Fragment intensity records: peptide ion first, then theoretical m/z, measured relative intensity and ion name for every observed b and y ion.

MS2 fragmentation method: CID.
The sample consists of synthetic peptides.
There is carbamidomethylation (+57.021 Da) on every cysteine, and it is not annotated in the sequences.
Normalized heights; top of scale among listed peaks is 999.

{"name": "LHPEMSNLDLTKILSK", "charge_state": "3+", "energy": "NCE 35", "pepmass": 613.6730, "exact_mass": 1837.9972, "mzs": [234.145, 251.150, 347.229, 348.203, 401.773, 459.287, 460.313, 461.726, 477.246, 515.829, 519.240, 572.850, 575.782, 588.408, 626.306, 681.887, 689.456, 690.353, 695.318, 746.895, 794.934, 802.540, 803.437, 809.361, 846.953, 863.464, 917.567, 922.445, 1037.472], "intensities": [170, 350, 50, 20, 30, 100, 90, 30, 20, 10, 80, 30, 190, 70, 20, 60, 10, 40, 40, 70, 999, 20, 420, 30, 100, 30, 10, 10, 50], "ann": ["y2", "b2", "y3", "b3", "y7^2", "y8^2", "y4", "b8^2", "b4", "y9^2", "b9^2", "y10^2", "b10^2", "y5", "b11^2", "y12^2", "y6", "b12^2", "b6", "b13^2", "y14^2", "y7", "b14^2", "b7", "b15^2", "y15^2", "y8", "b8", "b9"]}

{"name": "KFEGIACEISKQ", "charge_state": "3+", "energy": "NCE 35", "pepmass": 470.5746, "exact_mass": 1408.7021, "mzs": [147.076, 238.147, 275.171, 276.171, 288.163, 302.669, 323.682, 362.203, 382.684, 403.697, 405.213, 418.203, 462.235, 475.287, 503.255, 524.760, 567.777, 568.276, 575.319, 604.330, 632.324, 641.311, 646.356, 764.361, 806.387, 935.429, 1048.513, 1135.545], "intensities": [130, 40, 80, 30, 10, 20, 50, 300, 220, 110, 60, 230, 320, 100, 50, 240, 30, 120, 310, 170, 999, 110, 150, 30, 40, 50, 20, 30], "ann": ["y1", "y4^2", "y2", "b2", "b5^2", "y5^2", "b6^2", "y3", "y6^2", "b7^2", "b3", "y7^2", "b4", "y4", "y9^2", "b9^2", "y10^2", "b10^2", "b5", "y5", "b11^2", "y11^2", "b6", "y6", "b7", "b8", "b9", "b10"]}

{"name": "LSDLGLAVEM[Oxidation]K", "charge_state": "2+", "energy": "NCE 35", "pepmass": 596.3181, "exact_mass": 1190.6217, "mzs": [201.123, 294.148, 316.150, 423.191, 429.234, 438.747, 486.256, 496.260, 522.259, 539.776, 670.377, 706.380, 763.402, 769.445, 876.486, 898.488, 991.513, 1045.523, 1078.545], "intensities": [70, 130, 300, 350, 190, 10, 170, 80, 450, 80, 270, 230, 999, 310, 190, 110, 290, 70, 70], "ann": ["b2", "y2", "b3", "y3", "b4", "y8^2", "b5", "y9^2", "y4", "y10^2", "b7", "y6", "y7", "b8", "y8", "b9", "y9", "b10", "y10"]}

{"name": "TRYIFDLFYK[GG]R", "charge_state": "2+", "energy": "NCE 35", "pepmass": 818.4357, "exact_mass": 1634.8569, "mzs": [258.156, 417.257, 421.219, 534.303, 580.320, 681.372, 689.861, 727.389, 731.380, 767.912, 796.399, 840.473, 909.483, 955.500, 1056.551, 1102.568, 1215.652, 1219.615, 1378.715, 1461.753], "intensities": [20, 20, 10, 10, 40, 40, 10, 60, 10, 50, 999, 829, 40, 70, 70, 100, 40, 50, 90, 60], "ann": ["b2", "y2", "b3", "b4", "y3", "b5", "y9^2", "y4", "b10^2", "y10^2", "b6", "y5", "b7", "y6", "b8", "y7", "y8", "b9", "y9", "b10"]}

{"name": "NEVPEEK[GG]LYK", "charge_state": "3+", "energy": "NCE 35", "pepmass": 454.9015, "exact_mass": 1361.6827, "mzs": [147.113, 244.093, 310.176, 333.203, 343.161, 397.724, 423.260, 440.214, 470.722, 510.772, 527.264, 560.306, 569.257, 608.796, 624.827, 665.398, 698.299, 794.441, 1020.536], "intensities": [20, 170, 110, 30, 160, 40, 90, 20, 10, 689, 20, 999, 40, 20, 140, 60, 20, 10, 40], "ann": ["y1", "b2", "y2", "y4^2", "b3", "y5^2", "y3", "b4", "b7^2", "y7^2", "b8^2", "y8^2", "b5", "b9^2", "y9^2", "y4", "b6", "y5", "y7"]}

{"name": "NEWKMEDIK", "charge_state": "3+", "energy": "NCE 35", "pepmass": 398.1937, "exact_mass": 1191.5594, "mzs": [130.602, 147.113, 244.093, 252.637, 260.197, 279.637, 318.157, 345.157, 375.224, 382.205, 430.172, 467.192, 475.244, 504.266, 523.734, 539.766, 558.267, 635.307], "intensities": [40, 40, 160, 10, 390, 20, 20, 10, 110, 200, 30, 440, 999, 140, 60, 130, 120, 30], "ann": ["y2^2", "y1", "b2", "y4^2", "y2", "b4^2", "y5^2", "b5^2", "y3", "y6^2", "b3", "b7^2", "y7^2", "y4", "b8^2", "y8^2", "b4", "y5"]}

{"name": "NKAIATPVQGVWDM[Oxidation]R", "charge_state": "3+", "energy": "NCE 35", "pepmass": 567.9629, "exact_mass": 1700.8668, "mzs": [175.119, 243.145, 312.134, 314.182, 322.154, 348.706, 361.668, 390.179, 398.240, 427.266, 437.181, 454.208, 462.269, 490.780, 498.303, 503.742, 540.314, 552.269, 599.351, 602.793, 623.261, 633.354, 638.311, 690.867, 694.853, 696.404, 722.329, 730.372, 764.385, 779.350, 794.419, 795.472, 907.409, 923.531, 980.552, 1079.621], "intensities": [20, 30, 90, 30, 70, 150, 90, 140, 190, 70, 230, 619, 390, 330, 50, 20, 709, 190, 310, 70, 999, 130, 50, 50, 60, 20, 130, 40, 50, 579, 50, 290, 160, 60, 60, 20], "ann": ["y1", "b2", "y4^2", "b3", "y2", "b7^2", "y5^2", "y6^2", "b8^2", "b4", "y3", "y7^2", "b9^2", "b10^2", "b5", "y8^2", "b11^2", "y9^2", "b6", "y10^2", "y4", "b12^2", "y11^2", "b13^2", "y12^2", "b7", "y5", "y13^2", "b14^2", "y6", "y14^2", "b8", "y7", "b9", "b10", "b11"]}

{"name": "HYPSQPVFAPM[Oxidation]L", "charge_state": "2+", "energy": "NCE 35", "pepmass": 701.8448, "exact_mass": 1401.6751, "mzs": [279.137, 301.130, 376.190, 447.227, 485.214, 514.253, 562.780, 594.296, 613.273, 636.298, 693.364, 790.417, 809.394, 918.475, 956.462, 1027.500, 1102.560, 1124.552], "intensities": [70, 20, 959, 490, 10, 10, 40, 250, 440, 340, 80, 390, 320, 20, 579, 999, 20, 20], "ann": ["y2", "b2", "y3", "y4", "b4", "b9^2", "b10^2", "y5", "b5", "b11^2", "y6", "y7", "b7", "y8", "b8", "b9", "y10", "b10"]}